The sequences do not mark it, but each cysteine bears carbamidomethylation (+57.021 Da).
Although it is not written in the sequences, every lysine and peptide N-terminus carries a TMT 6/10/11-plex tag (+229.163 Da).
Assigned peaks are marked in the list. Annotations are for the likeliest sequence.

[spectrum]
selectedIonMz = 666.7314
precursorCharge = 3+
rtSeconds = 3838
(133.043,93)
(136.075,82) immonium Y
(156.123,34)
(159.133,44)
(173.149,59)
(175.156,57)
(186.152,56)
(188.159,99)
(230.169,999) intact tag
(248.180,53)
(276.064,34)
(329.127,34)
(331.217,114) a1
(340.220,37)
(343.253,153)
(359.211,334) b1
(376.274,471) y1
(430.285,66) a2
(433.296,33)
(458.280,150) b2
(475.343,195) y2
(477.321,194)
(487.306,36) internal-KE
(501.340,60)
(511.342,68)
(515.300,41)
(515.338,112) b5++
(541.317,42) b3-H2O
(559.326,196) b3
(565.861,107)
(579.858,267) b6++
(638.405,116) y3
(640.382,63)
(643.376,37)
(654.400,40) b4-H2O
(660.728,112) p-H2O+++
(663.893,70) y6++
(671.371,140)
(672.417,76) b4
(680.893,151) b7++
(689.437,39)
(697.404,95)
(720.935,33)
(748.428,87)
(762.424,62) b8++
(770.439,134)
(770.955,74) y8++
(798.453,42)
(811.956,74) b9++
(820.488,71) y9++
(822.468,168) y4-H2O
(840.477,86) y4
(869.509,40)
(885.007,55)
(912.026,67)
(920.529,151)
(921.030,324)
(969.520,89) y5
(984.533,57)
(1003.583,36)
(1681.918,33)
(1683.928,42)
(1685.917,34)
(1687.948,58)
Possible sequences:
1. EVTIKEW(+15.99)YVK (0.90)
Mods: oxidation on W7 | Elemental formula: C86[13C]12H155N16[15N]3O24 | Theoretical neutral mass: 1997.1806 Da | Precursor error: -4.1 ppm | Explained intensity: 60% | Cleavages seen: 9 of 9 | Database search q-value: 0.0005 | Protein's organism: Mus musculus | Neutral mass: 1997.172 Da | Residues the ladder does not order: none

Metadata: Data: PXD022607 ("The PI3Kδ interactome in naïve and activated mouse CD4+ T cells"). Species: Mus musculus. Recorded for this sample: material: CD4+ T cell blasts; extract: streptavidin affinity purification; mixed: p110δ-AviTag vs control pull-down, unstimulated vs TCR-stimulated. Protease: trypsin. Fragment spectra were generated by HCD and measured on Q Exactive Plus.